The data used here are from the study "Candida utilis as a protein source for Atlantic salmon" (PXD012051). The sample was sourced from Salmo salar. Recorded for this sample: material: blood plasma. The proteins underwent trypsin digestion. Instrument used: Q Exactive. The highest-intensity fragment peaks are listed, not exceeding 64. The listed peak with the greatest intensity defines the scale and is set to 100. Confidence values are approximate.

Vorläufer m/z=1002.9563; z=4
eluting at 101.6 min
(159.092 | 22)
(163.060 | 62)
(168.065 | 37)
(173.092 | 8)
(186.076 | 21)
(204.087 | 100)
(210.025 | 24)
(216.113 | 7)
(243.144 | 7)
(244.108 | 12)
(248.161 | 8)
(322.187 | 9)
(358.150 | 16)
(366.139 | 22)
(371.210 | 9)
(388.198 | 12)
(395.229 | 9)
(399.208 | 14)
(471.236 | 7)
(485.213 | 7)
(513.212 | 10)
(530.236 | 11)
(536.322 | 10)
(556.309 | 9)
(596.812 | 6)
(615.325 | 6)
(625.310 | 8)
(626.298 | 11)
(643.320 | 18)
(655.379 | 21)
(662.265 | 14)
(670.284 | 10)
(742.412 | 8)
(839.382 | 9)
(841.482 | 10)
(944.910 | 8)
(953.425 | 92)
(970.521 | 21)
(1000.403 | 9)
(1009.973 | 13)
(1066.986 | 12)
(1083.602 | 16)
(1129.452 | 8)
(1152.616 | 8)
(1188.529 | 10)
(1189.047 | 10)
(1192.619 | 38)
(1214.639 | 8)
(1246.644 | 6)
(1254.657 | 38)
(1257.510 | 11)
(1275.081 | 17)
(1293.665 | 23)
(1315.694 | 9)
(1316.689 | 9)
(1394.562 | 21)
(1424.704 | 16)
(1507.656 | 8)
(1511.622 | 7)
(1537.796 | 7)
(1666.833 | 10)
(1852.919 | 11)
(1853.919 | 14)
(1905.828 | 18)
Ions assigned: no ion series assigned
Putative IDs: unknown
Precursor neutral mass: 4007.796 Da